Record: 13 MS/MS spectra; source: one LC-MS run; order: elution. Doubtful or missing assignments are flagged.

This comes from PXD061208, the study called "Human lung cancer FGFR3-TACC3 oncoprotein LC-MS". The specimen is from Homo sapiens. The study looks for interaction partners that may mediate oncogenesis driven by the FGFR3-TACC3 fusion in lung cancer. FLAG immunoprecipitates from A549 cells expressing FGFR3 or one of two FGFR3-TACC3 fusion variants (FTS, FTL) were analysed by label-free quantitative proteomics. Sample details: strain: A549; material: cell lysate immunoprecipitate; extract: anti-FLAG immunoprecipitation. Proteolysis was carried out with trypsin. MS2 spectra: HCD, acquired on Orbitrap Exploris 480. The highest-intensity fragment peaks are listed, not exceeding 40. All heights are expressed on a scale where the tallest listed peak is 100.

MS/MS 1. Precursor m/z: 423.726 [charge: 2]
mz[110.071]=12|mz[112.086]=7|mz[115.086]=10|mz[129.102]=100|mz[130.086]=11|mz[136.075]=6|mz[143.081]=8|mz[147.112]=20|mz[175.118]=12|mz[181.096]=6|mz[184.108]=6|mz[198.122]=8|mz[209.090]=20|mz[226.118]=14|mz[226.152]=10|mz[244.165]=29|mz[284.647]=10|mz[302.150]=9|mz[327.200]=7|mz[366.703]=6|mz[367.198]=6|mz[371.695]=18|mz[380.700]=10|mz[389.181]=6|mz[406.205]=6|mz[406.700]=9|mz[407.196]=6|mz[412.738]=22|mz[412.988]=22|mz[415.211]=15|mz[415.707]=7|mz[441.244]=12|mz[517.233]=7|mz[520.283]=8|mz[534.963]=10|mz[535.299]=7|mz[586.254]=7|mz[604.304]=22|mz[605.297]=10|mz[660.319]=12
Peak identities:
y1: 147.112
y2: 244.165
y3: 327.200
y4: 441.244
y5: 604.304
y6++: 366.703
b3: 406.205
b5++: 302.150
y1-H2O: 129.102
y1-NH3: 130.086
y2-H2O: 226.152
b2-NH3: 226.118
b3-NH3: 389.181
b5-NH3: 586.254
precursor-NH3++: 415.211
immonium Y: 136.075
Interpretation: NKYNT[Dehydrated]PK - good
Modified residues: dehydration on T5
Source protein: Large ribosomal subunit protein uL18 (RPL5, P46777)

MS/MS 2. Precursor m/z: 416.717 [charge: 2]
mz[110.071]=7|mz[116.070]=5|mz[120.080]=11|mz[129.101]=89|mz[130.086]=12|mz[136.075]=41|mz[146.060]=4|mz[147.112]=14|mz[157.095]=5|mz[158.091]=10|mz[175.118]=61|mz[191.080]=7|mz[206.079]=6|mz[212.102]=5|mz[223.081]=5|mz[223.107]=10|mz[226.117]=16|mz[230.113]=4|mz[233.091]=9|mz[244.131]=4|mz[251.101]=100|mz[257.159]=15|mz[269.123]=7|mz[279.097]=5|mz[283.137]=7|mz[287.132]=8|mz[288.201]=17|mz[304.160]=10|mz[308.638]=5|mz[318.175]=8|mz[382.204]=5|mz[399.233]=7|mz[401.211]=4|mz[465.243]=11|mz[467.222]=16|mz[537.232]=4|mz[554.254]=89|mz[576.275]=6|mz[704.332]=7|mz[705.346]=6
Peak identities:
y1: 147.112
y3: 318.175
y4: 465.243
b2: 157.095
y1-NH3: 130.086
y2-NH3: 244.131
y5-NH3: 576.275
a2: 129.101
immonium F: 120.080
Interpretation: GVT[Dehydrated]QFGNK - fair

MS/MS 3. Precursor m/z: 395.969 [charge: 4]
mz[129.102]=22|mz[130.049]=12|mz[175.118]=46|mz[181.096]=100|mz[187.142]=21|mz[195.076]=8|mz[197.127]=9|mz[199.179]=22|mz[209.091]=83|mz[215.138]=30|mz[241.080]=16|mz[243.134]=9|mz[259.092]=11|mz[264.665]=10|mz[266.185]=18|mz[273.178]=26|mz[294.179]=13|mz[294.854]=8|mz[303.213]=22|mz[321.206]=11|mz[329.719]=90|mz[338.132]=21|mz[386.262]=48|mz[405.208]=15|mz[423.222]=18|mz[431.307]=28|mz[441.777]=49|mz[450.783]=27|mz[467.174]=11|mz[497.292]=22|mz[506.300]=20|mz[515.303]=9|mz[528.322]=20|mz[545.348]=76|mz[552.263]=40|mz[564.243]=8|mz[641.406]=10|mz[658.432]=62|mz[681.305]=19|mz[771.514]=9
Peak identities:
y1: 175.118
y2: 303.213
y3: 431.307
y4: 545.348
y4++: 273.178
y5: 658.432
y5++: 329.719
y6: 771.514
y6++: 386.262
y7++: 450.783
y8++: 515.303
b2: 215.138
b4: 423.222
b5: 552.263
b6: 681.305
y4-NH3: 528.322
y4-NH3++: 264.665
y5-NH3: 641.406
y5-NH3++: 321.206
y7-H2O++: 441.777
y8-H2O++: 506.300
b2-H2O: 197.127
b3-H2O: 294.179
b4-H2O: 405.208
a2: 187.142
int PE[Dehydrated]-CO: 181.096
int PE[Dehydrated]: 209.091
int E[Dehydrated]E: 241.080
int EI: 243.134
int EE: 259.092
int PE[Dehydrated]E: 338.132
int PE[Dehydrated]EE: 467.174
Interpretation: LTPE[Dehydrated]EEEILNKKR - speculative; LTPEEEE[Dehydrated]ILNKKR - speculative; LTPEEE[Dehydrated]EILNKKR - speculative; LT[Dehydrated]PEEEEILNKKR - speculative
The peaks do not settle the modification site.

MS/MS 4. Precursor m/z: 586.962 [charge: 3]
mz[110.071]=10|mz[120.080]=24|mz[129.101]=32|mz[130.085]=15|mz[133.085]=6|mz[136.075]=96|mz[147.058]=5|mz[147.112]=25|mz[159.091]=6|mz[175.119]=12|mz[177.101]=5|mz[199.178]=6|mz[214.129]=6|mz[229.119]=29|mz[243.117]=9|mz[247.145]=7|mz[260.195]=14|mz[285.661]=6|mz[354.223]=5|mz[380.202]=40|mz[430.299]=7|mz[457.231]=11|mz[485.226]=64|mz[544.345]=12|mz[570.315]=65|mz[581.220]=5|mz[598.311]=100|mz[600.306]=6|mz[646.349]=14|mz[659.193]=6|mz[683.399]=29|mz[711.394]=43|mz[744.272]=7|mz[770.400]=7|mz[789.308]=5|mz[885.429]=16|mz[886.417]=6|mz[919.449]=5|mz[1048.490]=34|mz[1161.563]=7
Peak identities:
y1: 147.112
y2: 260.195
y4: 430.299
y5: 544.345
y8: 885.429
y9: 1048.490
y10: 1161.563
b2: 214.129
b4: 485.226
b4++: 243.117
b5: 598.311
b6: 711.394
y1-H2O: 129.101
y1-NH3: 130.085
y7-H2O: 770.400
a4: 457.231
a5: 570.315
a6: 683.399
immonium Y: 136.075
Interpretation: RGPC[+71.0371]IIYN[-17.0265]EDNGIIK - tentative

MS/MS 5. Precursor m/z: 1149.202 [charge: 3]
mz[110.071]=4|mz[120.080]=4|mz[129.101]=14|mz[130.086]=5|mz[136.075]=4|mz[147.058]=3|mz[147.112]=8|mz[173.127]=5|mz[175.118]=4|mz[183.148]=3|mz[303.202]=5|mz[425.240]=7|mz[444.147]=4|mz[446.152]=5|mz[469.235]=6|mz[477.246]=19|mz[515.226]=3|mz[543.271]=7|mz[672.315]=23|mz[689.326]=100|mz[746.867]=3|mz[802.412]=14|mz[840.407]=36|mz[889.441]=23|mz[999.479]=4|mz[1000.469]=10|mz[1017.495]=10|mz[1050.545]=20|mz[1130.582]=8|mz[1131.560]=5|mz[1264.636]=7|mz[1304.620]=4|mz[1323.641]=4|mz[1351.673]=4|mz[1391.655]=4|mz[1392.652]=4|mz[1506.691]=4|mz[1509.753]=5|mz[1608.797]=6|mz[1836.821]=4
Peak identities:
y1: 147.112
y3: 303.202
y4: 477.246
y6: 689.326
y7: 802.412
y8: 889.441
y9: 1017.495
y10: 1130.582
y11: 1304.620
y12: 1391.655
y13: 1506.691
y16: 1836.821
b5: 543.271
b6: 672.315
b8: 840.407
b9++: 469.235
b10: 1050.545
b12: 1264.636
b13: 1351.673
b15: 1509.753
b16: 1608.797
y1-H2O: 129.101
y1-NH3: 130.086
y9-H2O: 999.479
y9-NH3: 1000.469
b15-NH3++: 746.867
int PIVD: 425.240
int SDQD: 446.152
y12 iso1: 1392.652
Interpretation: KGEEVEPAPIVDSGTVSDQDSC[+71.0371]LQSLPDC[+71.0371]GVK selected as M+1 - good
Source protein: A-kinase anchor protein 13 (AKAP13, Q12802)

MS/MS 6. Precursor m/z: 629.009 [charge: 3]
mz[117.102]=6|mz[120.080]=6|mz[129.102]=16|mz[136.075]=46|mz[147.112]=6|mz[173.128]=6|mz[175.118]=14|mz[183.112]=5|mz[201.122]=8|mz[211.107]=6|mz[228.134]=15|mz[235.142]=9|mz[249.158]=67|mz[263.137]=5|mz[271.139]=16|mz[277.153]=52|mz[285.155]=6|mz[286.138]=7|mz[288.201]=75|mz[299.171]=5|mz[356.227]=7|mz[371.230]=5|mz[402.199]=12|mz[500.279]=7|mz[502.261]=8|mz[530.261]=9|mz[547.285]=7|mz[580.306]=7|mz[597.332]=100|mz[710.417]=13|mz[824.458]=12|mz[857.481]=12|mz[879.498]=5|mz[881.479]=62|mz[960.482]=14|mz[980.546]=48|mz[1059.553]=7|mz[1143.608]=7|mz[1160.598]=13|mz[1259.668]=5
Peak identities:
y1: 147.112
y8: 960.482
y9: 1059.553
y10: 1160.598
y11: 1259.668
b2: 228.134
y1-H2O: 129.102
b2-NH3: 211.107
Interpretation: VQIGDIVTVGEC[+71.0371]RPLSK - good
Source protein: Small ribosomal subunit protein uS17 (RPS11, P62280)

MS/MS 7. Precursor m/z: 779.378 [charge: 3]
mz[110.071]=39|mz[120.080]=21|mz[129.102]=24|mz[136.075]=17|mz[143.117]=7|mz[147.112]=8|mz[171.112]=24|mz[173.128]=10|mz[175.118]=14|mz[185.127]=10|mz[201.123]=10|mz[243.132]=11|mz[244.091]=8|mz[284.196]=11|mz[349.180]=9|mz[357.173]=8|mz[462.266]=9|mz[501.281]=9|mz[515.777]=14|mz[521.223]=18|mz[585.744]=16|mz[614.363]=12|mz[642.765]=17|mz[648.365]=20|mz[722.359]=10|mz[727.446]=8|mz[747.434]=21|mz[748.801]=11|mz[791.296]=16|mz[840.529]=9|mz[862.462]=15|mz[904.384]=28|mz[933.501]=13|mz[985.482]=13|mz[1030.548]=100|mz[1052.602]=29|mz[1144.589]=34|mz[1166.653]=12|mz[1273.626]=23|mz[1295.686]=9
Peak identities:
y1: 175.118
y5: 501.281
y6: 614.363
y7: 727.446
y8: 840.529
y10: 1052.602
y11: 1166.653
y12: 1295.686
b7: 791.296
b8: 904.384
b9++: 521.223
b10++: 585.744
b11++: 642.765
b13++: 748.801
int AL: 185.127
int EN: 244.091
immonium H: 110.071
immonium F: 120.080
Interpretation: M[Oxidation]ED[Dehydrated]QFAALHENPDIIIATPGR - tentative; M[Oxidation]E[Dehydrated]DQFAALHENPDIIIATPGR - speculative
The peaks do not settle the modification site.
Source protein: ATP-dependent RNA helicase DDX54 (DDX54, Q8TDD1)

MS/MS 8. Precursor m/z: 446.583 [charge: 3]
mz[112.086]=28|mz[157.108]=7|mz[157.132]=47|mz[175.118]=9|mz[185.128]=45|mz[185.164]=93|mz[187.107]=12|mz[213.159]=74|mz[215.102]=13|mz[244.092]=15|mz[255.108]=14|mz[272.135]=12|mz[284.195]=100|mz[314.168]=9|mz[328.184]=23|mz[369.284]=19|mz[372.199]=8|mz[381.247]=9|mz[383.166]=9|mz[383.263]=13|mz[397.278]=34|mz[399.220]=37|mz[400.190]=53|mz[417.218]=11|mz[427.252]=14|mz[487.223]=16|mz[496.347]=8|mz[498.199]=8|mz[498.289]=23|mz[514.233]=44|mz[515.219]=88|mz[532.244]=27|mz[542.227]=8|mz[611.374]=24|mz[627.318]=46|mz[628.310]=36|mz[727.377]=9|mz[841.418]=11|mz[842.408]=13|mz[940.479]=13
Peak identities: no assignments
Interpretation: no reliable match

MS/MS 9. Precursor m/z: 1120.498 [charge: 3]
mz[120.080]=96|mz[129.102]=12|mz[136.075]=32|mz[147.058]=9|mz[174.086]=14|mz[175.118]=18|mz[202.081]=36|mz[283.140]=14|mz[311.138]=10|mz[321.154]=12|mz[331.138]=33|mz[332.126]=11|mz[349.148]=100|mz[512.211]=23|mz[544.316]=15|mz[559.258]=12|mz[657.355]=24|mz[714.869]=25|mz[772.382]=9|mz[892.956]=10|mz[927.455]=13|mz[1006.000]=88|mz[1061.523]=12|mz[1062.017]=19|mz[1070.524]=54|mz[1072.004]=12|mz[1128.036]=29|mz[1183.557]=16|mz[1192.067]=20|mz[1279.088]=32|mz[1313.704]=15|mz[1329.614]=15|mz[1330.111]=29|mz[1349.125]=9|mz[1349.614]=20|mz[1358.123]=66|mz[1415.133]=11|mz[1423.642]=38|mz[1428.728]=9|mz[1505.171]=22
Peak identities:
y1: 175.118
y4: 544.316
y10: 1313.704
y10++: 657.355
y11: 1428.728
y11++: 714.869
y12++: 772.382
y14++: 892.956
y16++: 1006.000
y17++: 1070.524
y18++: 1128.036
y19++: 1192.067
y20++: 1279.088
y21++: 1329.614
y22++: 1358.123
y23++: 1423.642
y24++: 1505.171
b2: 202.081
b3: 349.148
b4: 512.211
y17-H2O++: 1061.523
y17-NH3++: 1062.017
y19-NH3++: 1183.557
y22-H2O++: 1349.125
y22-NH3++: 1349.614
y23-NH3++: 1415.133
b3-H2O: 331.138
b3-NH3: 332.126
a2: 174.086
a3: 321.154
int FY: 311.138
immonium F: 120.080
immonium Y: 136.075
y21++ iso1: 1330.111
Interpretation: NSFYMGTC[+71.0371]QDEPEQLDDWNRIAELQQR selected as M+2 - good
Source protein: Nuclear mitotic apparatus protein 1 (NUMA1, Q14980)

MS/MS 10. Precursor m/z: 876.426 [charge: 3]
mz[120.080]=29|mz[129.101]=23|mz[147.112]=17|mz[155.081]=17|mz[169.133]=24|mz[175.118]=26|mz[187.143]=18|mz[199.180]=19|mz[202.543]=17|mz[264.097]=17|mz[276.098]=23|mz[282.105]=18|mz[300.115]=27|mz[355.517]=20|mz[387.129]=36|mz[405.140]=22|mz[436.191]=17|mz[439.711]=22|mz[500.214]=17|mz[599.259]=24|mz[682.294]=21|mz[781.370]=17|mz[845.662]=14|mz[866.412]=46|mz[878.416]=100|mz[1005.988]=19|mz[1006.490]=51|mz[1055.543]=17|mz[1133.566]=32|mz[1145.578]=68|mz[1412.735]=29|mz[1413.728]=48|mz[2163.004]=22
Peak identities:
y1: 175.118
y5: 682.294
y6: 781.370
y7: 878.416
y7++: 439.711
y10: 1145.578
y13: 1412.735
y18++: 1005.988
y19++: 1055.543
b3: 405.140
b3-H2O: 387.129
b4-H2O: 500.214
a2: 276.098
int GP: 155.081
int PSNH: 436.191
int PSNHY: 599.259
y13 iso1: 1413.728
Interpretation: EC[+71.0371]TIVPSNHYGPIPGIPVGTM[+15.9949]W[+15.9949]R - tentative

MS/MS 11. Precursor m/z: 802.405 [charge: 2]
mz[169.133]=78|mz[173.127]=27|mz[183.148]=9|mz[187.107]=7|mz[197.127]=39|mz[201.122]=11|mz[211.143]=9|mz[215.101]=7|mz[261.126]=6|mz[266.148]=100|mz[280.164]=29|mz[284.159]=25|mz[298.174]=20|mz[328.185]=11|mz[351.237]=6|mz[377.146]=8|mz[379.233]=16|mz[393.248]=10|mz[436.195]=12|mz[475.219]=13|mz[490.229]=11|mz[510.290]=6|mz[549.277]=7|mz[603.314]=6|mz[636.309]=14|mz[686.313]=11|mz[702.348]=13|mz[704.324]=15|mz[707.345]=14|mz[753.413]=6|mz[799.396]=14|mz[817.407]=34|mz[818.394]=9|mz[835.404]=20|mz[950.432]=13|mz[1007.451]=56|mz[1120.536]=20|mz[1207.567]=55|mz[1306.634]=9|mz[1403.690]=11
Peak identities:
y3: 436.195
y4: 549.277
y5: 636.309
y6: 707.345
y7: 835.404
y8: 950.432
y9: 1007.451
y10: 1120.536
y11: 1207.567
y12: 1306.634
y13: 1403.690
y13++: 702.348
b2: 201.122
b3: 298.174
b3-H2O: 280.164
b4-H2O: 379.233
a2: 173.127
int PV-CO: 169.133
int LP-CO: 183.148
int VS: 187.107
int PV: 197.127
int LP: 211.143
int PVS-H2O: 266.148
int PVS: 284.159
Interpretation: SLPVSLGDQASISC[+71.0371]R - good

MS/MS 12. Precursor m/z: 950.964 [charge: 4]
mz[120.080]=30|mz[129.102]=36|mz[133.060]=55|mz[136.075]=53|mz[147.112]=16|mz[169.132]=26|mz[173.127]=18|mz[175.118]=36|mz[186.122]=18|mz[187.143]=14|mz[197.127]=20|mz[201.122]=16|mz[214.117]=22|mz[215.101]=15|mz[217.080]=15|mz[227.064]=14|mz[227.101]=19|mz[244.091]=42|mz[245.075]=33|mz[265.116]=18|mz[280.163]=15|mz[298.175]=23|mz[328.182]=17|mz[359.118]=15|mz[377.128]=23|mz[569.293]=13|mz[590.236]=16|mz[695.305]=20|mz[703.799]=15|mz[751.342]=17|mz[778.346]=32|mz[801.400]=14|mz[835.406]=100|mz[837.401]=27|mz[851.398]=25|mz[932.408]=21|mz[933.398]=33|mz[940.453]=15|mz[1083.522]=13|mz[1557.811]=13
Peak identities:
y1: 133.060
y3: 377.128
y5: 590.236
b2: 244.091
b3: 359.118
b12++: 703.799
y2-NH3: 245.075
b2-NH3: 227.064
b13-H2O++: 751.342
b15-H2O++: 851.398
int PVT-H2O: 280.163
int PVT: 298.175
immonium F: 120.080
immonium Y: 136.075
Interpretation: NEDEDSPNKLYTLVTYVPVTTFKNLQTVNVDEN selected as M+1 - tentative

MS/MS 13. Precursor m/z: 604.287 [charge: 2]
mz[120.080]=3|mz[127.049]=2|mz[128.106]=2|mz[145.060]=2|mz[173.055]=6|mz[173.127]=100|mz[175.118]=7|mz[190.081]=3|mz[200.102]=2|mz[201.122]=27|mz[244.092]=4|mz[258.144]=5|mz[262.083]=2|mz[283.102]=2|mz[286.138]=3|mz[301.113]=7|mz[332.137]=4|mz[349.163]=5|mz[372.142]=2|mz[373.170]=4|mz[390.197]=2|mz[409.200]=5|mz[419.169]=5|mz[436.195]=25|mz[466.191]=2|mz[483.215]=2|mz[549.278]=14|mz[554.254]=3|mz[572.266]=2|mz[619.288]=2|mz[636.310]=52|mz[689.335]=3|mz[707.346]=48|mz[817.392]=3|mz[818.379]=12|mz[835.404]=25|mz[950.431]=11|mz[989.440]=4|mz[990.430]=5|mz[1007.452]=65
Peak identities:
y1: 175.118
y2: 349.163
y3: 436.195
y4: 549.278
y5: 636.310
y6: 707.346
y7: 835.404
y8: 950.431
y9: 1007.452
b2: 201.122
b3: 258.144
b4: 373.170
b6: 572.266
y2-NH3: 332.137
y3-NH3: 419.169
y5-NH3: 619.288
y6-H2O: 689.335
y7-H2O: 817.392
y7-NH3: 818.379
y7-H2O++: 409.200
y9-H2O: 989.440
y9-NH3: 990.430
b5-H2O: 483.215
b6-H2O: 554.254
a2: 173.127
int GD-CO: 145.060
int GD: 173.055
int QA: 200.102
int DQ: 244.092
int SC[+71.0371]: 262.083
int LGD: 286.138
int GDQ: 301.113
Interpretation: SLGDQASISC[+71.0371]R - good